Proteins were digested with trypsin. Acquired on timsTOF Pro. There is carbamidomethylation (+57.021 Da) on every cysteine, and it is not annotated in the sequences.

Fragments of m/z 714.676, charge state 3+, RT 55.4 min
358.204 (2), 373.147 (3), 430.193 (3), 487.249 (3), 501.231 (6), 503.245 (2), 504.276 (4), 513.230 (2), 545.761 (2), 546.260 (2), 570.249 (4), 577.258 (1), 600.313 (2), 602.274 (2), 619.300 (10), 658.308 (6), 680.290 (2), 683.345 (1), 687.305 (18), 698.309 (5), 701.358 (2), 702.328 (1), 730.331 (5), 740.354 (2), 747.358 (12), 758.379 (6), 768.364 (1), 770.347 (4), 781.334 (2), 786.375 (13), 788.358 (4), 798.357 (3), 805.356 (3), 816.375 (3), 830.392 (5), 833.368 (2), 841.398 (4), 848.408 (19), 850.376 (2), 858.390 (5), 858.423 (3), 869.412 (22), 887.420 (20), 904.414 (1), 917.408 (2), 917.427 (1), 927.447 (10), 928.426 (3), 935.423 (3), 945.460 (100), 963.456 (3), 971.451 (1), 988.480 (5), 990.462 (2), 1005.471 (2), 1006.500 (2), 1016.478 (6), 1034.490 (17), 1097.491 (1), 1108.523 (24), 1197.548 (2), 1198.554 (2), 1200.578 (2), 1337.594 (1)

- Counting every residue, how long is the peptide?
  Number of residues: 18.

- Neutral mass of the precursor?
  It comes to 2141.006 Da, via (m/z − 1.00728) × 3.

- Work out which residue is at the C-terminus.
  K (lysine).

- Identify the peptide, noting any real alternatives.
  * ADKDAWVTFYPTQDQQTK (confidence 99%)

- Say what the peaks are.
  y(4)+	504.276
y(5)+	619.300
y(6)+	747.358
y(7)+	848.408
y(8)+	945.460
y(9)+	1108.523
b(4)+	430.193
b(5)+	501.231
b(6)+	687.305
b(7)+	786.375
b(8)+	887.420
b(9)+	1034.490
b(10)+	1197.548
y(3)-H2O+	358.204
y(4)-NH3+	487.249
y(5)-NH3+	602.274
y(6)-NH3+	730.331
y(7)-H2O+	830.392
y(8)-H2O+	927.447
y(8)-NH3+	928.426
y(9)-H2O++	545.761
y(9)-NH3++	546.260
b(7)-H2O+	768.364
b(8)-H2O+	869.412
b(9)-H2O+	1016.478
a(7)+	758.379
a(9)+	1006.500
int DAW	373.147
int PTQDQ	570.249
int PTQDQQ	698.309
b(10)+ 13C	1198.554

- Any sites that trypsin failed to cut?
  Missed after K3; count 1.